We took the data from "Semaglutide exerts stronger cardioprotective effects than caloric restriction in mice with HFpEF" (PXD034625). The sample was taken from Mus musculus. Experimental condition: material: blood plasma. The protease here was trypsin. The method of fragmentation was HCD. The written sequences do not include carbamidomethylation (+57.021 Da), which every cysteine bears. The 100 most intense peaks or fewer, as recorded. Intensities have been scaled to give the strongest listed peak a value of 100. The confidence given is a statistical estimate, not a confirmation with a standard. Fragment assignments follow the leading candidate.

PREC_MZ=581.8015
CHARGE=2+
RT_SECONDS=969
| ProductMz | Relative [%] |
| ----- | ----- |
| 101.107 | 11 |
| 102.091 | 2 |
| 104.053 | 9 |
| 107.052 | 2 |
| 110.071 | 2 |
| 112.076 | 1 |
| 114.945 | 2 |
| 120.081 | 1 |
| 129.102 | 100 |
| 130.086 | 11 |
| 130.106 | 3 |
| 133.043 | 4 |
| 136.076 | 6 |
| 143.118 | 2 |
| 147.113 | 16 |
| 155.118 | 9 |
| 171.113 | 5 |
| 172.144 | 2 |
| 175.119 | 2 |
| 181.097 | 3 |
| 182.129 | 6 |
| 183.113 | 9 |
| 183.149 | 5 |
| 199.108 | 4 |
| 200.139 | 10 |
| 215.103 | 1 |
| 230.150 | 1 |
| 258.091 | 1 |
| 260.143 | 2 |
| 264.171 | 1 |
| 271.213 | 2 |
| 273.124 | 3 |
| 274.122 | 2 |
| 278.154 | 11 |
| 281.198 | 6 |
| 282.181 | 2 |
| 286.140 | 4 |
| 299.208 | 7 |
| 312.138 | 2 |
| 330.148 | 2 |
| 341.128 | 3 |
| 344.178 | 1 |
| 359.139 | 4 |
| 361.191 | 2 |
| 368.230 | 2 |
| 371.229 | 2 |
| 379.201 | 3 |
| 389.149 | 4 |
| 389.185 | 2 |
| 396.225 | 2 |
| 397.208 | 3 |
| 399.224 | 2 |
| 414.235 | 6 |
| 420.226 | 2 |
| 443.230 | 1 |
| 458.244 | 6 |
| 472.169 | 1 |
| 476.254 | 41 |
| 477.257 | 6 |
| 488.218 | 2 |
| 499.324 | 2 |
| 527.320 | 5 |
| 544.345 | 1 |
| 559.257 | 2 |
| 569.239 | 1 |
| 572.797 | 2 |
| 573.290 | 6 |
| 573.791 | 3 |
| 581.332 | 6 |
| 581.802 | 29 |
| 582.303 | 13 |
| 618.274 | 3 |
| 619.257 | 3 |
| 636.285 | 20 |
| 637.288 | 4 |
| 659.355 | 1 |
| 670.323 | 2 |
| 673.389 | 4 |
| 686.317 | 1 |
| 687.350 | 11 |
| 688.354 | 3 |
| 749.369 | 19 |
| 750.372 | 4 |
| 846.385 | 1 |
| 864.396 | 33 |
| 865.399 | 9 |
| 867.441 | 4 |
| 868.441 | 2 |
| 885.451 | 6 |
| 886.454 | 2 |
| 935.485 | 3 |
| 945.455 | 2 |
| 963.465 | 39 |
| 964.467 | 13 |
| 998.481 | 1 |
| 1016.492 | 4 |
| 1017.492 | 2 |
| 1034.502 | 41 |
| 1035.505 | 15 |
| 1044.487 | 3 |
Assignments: 147.113 is y1+; 278.154 is y2+; 379.201 is y3+; 476.254 is y4+; 636.285 is y5+; 749.369 is y6+; 864.396 is y7+; 963.465 is y8+; 1034.502 is y9+; 200.139 is b2+; 299.208 is b3+; 414.235 is b4+; 527.320 is b5+; 687.350 is b6+; 344.178 is b6++; 885.451 is b8+; 443.230 is b8++; 1016.492 is b9+; 129.102 is y1-H2O+; 130.086 is y1-NH3+; 260.143 is y2-H2O+; 361.191 is y3-H2O+; 458.244 is y4-H2O+; 618.274 is y5-H2O+; 619.257 is y5-NH3+; 846.385 is y7-H2O+; 945.455 is y8-H2O+; 182.129 is b2-H2O+; 183.113 is b2-NH3+; 281.198 is b3-H2O+; 282.181 is b3-NH3+; 396.225 is b4-H2O+; 397.208 is b4-NH3+; 670.323 is b6-NH3+; 867.441 is b8-H2O+; 998.481 is b9-H2O+; 101.107 is a1+; 172.144 is a2+; 271.213 is a3+; 499.324 is a5+; 659.355 is a6+; 572.797 is parent-H2O++; 573.290 is parent-NH3++; 581.802 is parent++; 143.118 is AV-CO internal; 171.113 is AV internal; 181.097 is PT-H2O internal; 199.108 is PT internal; 215.103 is VD internal; 258.091 is CP internal; 274.122 is IC internal; 286.140 is AVD internal; 312.138 is PTM-H2O internal; 330.148 is PTM internal; 341.128 is CPT-H2O internal; 359.139 is CPT internal; 389.149 is DIC internal; 399.224 is AVDI internal; 488.218 is VDIC internal; 104.053 is immonium M; 133.043 is immonium C(cam); 130.106 is y1-H2O+ 13C; 477.257 is y4+ 13C; 573.791 is parent-NH3++ 13C; 582.303 is parent++ 13C; 637.288 is y5+ 13C; 688.354 is b6+ 13C; 750.372 is y6+ 13C; 865.399 is y7+ 13C; 868.441 is b8-H2O+ 13C; 886.454 is b8+ 13C; 964.467 is y8+ 13C; 1017.492 is b9+ 13C; 1035.505 is y9+ 13C
Candidate: KAVDICPTMK, almost certain, 99%
Monoisotopic mass: 1161.5886 Da; Matched intensity: 90%; Bond coverage: 9 of 9; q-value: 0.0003; Organism: Mus musculus; Neutral mass: 1161.588 Da; Order not fixed by the main ion series: none